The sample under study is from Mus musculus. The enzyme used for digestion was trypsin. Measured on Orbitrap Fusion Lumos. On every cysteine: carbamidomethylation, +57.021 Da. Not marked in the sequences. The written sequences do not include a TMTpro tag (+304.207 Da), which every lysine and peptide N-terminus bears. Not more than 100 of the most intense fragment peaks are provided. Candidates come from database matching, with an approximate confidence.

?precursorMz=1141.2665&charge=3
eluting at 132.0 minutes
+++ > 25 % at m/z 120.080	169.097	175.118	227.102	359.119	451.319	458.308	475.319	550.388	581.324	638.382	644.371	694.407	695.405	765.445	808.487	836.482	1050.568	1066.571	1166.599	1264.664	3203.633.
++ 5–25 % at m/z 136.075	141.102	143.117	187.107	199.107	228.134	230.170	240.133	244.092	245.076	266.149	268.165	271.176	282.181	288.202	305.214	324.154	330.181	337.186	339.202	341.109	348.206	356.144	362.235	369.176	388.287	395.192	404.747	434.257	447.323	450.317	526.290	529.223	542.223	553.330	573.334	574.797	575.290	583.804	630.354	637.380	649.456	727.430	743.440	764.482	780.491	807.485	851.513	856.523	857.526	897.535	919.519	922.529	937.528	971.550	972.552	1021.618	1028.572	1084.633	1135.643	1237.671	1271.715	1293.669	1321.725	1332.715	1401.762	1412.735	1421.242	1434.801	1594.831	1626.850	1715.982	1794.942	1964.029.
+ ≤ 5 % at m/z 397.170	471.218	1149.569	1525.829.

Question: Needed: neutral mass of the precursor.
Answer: That works out to 3420.778 Da: (m/z − 1.00728) × 3.

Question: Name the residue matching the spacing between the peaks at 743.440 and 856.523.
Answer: A gap of 113.083 fits leucine or isoleucine (L/I), residue mass 113.084.

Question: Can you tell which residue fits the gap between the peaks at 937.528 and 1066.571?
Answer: Gap of 129.043 observed, consistent with residue mass 129.043 for glutamate (E).

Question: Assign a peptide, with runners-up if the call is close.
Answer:
* EFLAATEPEPAPAPAPEEWLDILGN(deam)GLLR 99%

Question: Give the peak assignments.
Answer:
y1 175.12
y2 288.20
y4 458.31
y5 573.33
y6 630.35
y7 743.44
y8 856.52
y9 971.55
y10 1084.63
y27^2 1421.24
b1 434.26
b2 581.32
b3 694.41
b4 765.45
b5 836.48
b6 937.53
b7 1066.57
y2-NH3 271.18
b6-H2O 919.52
a2 553.33
a5 808.49
int(APA) 240.13
int(PAP) 266.15
int(PEP) 324.15
int(PAPA) 337.19
int(EPE) 356.14
int(PEPA) 395.19
int(PEEW) 542.22
immonium F 120.08
intact tag 305.21

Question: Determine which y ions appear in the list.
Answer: y1, y2, y4, y5, y6, y7, y8, y9, y10 and y27.